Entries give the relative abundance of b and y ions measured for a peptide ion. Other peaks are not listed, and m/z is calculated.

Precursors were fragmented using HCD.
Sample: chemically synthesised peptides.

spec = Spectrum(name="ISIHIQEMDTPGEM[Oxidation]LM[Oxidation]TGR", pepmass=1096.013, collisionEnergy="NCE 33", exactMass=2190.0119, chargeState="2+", MZ=[175.1190, 232.1404, 333.1881, 451.2664, 564.3504, 692.4090, 821.4516, 939.4131, 952.4921, 1023.4598, 1067.5190, 1124.5074, 1168.5667, 1239.5344, 1370.5748, 1627.6760], RelativeIntensity=[3, 3, 4, 100, 50, 17, 24, 18, 11, 28, 24, 15, 14, 6, 5, 5], annotation=["y1", "y2", "y3", "b4", "b5", "b6", "b7", "y16++", "b8", "y9", "b9", "y10", "b10", "y11", "y12", "y14"])

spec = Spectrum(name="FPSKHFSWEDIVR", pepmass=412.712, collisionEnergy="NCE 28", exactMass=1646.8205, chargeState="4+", MZ=[175.1190, 194.1394, 245.1284, 274.1874, 387.2714, 416.2110, 421.1927, 502.2984, 509.2507, 573.7720, 597.3143, 631.2855, 831.4148], RelativeIntensity=[36, 3, 6, 100, 35, 2, 2, 37, 13, 7, 4, 22, 4], annotation=["y1", "y3++", "b2", "y2", "y3", "b7++", "b10+++", "y4", "b8++", "b9++", "b5", "b10++", "b7"])

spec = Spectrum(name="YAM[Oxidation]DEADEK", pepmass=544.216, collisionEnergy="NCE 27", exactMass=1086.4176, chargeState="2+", MZ=[147.1128, 235.1077, 276.1554, 382.1431, 391.1823, 427.1658, 462.2195, 462.6844, 497.1701, 591.2620, 626.2126, 697.2498, 706.2890, 812.2767, 853.3244, 924.3615], RelativeIntensity=[14, 49, 39, 9, 6, 30, 12, 17, 6, 12, 2, 2, 37, 20, 100, 47], annotation=["y1", "b2", "y2", "b3", "y3", "y7++", "y4", "y8++", "b4", "y5", "b5", "b6", "y6", "b7", "y7", "y8"])

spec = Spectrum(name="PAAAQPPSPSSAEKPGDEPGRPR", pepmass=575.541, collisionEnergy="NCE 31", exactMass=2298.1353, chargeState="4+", MZ=[169.0972, 175.1190, 240.1343, 291.6772, 311.1714, 356.1985, 439.2299, 465.9040, 490.7491, 527.2656, 536.2827, 554.7965, 556.2763, 588.6272, 619.3178, 620.9781, 633.3355, 654.8364, 660.3331, 663.6643, 698.3524, 720.3675, 741.8684, 790.3948, 833.9108, 882.4372, 883.4380, 930.9636, 994.9929], RelativeIntensity=[23, 5, 19, 7, 11, 13, 22, 2, 14, 18, 4, 4, 4, 13, 3, 100, 5, 4, 3, 10, 5, 3, 9, 17, 7, 11, 4, 10, 5], annotation=["b2", "y1", "b3", "y5++", "b4", "y6++", "b5", "y13+++", "y9++", "y15+++", "b6", "y10++", "y16+++", "y17+++", "y11++", "y18+++", "b7", "y12++", "b14++", "y19+++", "y13++", "b8", "y14++", "y15++", "y16++", "y17++", "y8", "y18++", "y19++"])

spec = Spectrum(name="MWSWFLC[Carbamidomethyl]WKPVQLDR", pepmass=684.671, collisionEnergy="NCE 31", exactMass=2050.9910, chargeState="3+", MZ=[175.1190, 318.1271, 364.2085, 403.2299, 405.1591, 428.2560, 521.2957, 531.2885, 601.3110, 630.3569, 657.8530, 727.4097, 731.3872, 824.4269, 851.3909, 855.5047, 867.9429, 960.9825, 1041.5840, 1201.6146, 1314.6987, 1461.7671], RelativeIntensity=[14, 30, 2, 2, 7, 4, 2, 5, 16, 2, 21, 76, 37, 23, 1, 19, 100, 23, 19, 16, 8, 4], annotation=["y1", "b2", "y6++", "y3", "b3", "y7++", "y8++", "y4", "y9++", "y5", "y10++", "y6", "y11++", "y12++", "b6", "y7", "y13++", "y14++", "y8", "y9", "y10", "y11"])

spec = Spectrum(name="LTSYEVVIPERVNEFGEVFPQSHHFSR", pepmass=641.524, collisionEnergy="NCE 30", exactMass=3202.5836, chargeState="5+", MZ=[175.1190, 215.1390, 262.1510, 273.6428, 332.4984, 342.1722, 381.5212, 385.6883, 409.2194, 414.5440, 449.7176, 465.2344, 476.5653, 498.2439, 525.5881, 546.2783, 571.7781, 594.2770, 621.3123, 683.3372, 685.8336, 691.6732, 693.3454, 714.3444, 734.6874, 767.0383, 770.3693, 787.8786, 792.4138, 804.7330, 837.7558, 870.7786, 898.4278, 905.4979, 995.4806, 1142.5490, 1150.0538], RelativeIntensity=[4, 8, 3, 1, 4, 1, 3, 2, 5, 1, 2, 2, 1, 70, 1, 7, 32, 8, 11, 4, 3, 1, 21, 18, 2, 100, 7, 2, 16, 12, 5, 2, 3, 2, 19, 4, 1], annotation=["y1", "b2", "y2", "y4++", "y8+++", "y5++", "y9+++", "y6++", "y3", "y10+++", "y7++", "b4", "y12+++", "y8++", "y13+++", "y4", "y9++", "b5", "y10++", "y5", "y11++", "y17+++", "b6", "y12++", "y18+++", "y19+++", "y6", "y13++", "b7", "y20+++", "y21+++", "y22+++", "y7", "b8", "y8", "y9", "y19++"])

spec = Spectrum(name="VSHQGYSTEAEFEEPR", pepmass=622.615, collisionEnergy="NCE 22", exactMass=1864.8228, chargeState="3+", MZ=[175.1190, 187.1077, 265.6321, 272.1717, 324.1666, 336.6586, 339.1663, 380.1747, 401.2143, 403.6876, 430.6985, 439.2061, 452.2252, 495.2198, 503.7274, 509.2467, 530.2569, 530.7383, 554.2513, 595.2596, 597.7673, 668.7938, 672.3100, 677.3253, 733.3151, 759.3420, 771.8390, 797.8364, 806.3679, 840.3685, 860.3897, 877.4050, 883.8845, 989.4323, 1006.4476, 1060.4694, 1107.4952, 1189.5120, 1194.5273, 1336.5804], RelativeIntensity=[2, 1, 1, 46, 2, 1, 36, 1, 35, 8, 8, 17, 4, 45, 6, 3, 73, 40, 6, 52, 2, 13, 13, 100, 8, 8, 1, 4, 46, 1, 8, 36, 1, 16, 7, 11, 1, 12, 1, 1], annotation=["y1", "b2", "y4++", "y2", "b3", "b6++", "y5++", "b7++", "y3", "y6++", "b8++", "y7++", "b4", "b9++", "y8++", "b5", "y4", "b10++", "y9++", "b11++", "y10++", "b12++", "b6", "y5", "b13++", "b7", "y13++", "b14++", "y6", "y14++", "b8", "y7", "y15++", "b9", "y8", "b10", "y9", "b11", "y10", "b12"])

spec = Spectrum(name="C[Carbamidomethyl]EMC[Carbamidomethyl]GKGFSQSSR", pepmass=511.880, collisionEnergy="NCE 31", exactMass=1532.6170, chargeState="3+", MZ=[175.1190, 262.1510, 282.6404, 290.0805, 349.1830, 356.1747, 384.6854, 412.1484, 421.1210, 448.7329, 477.2416, 477.2436, 557.2589, 564.2736, 581.1517, 622.7792, 638.1731, 687.3005, 711.3420, 768.3635, 823.2896, 896.4584, 953.4799, 970.3580, 1057.3900, 1113.5106], RelativeIntensity=[9, 5, 1, 33, 20, 1, 1, 1, 10, 8, 37, 37, 73, 36, 1, 100, 1, 25, 12, 62, 3, 8, 16, 1, 1, 4], annotation=["y1", "y2", "y5++", "b2", "y3", "y6++", "y7++", "b7++", "b3", "y8++", "y4", "y9++", "y10++", "y5", "b4", "y11++", "b5", "y12++", "y6", "y7", "b7", "y8", "y9", "b8", "b9", "y10"])